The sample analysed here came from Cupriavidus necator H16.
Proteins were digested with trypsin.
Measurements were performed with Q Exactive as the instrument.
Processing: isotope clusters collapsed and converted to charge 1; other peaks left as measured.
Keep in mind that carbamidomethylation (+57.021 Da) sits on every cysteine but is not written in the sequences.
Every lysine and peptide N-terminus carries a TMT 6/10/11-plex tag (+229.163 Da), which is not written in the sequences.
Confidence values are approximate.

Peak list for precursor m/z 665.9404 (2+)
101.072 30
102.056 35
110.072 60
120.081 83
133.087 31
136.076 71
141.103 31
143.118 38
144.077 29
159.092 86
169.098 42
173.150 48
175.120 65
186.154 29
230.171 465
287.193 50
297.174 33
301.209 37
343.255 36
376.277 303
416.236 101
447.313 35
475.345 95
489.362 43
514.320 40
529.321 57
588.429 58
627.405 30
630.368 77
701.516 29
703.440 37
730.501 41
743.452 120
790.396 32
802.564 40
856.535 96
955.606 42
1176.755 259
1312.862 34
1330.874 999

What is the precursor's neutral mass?
Evaluating 2 × (m/z − 1.00728) gives 1329.866 Da.

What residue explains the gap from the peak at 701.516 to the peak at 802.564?
That is a gap of 101.048, so it matches threonine (T) (residue mass 101.048).

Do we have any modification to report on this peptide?
No modification to report.

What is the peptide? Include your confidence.
  GELTLIVK | near certain, 99%

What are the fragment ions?
102.06: immonium E | 230.17: whole tag | 287.19: b1 | 376.28: y1 | 416.24: b2 | 475.35: y2 | 529.32: b3 | 588.43: y3 | 630.37: b4 | 701.52: y4 | 743.45: b5 | 802.56: y5 | 856.54: b6 | 955.61: b7 | 1330.87: parent

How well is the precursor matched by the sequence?
The calculated value is m/z 665.9391, and the resulting error is +1.9 ppm.

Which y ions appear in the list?
y1, y2, y3, y4 and y5.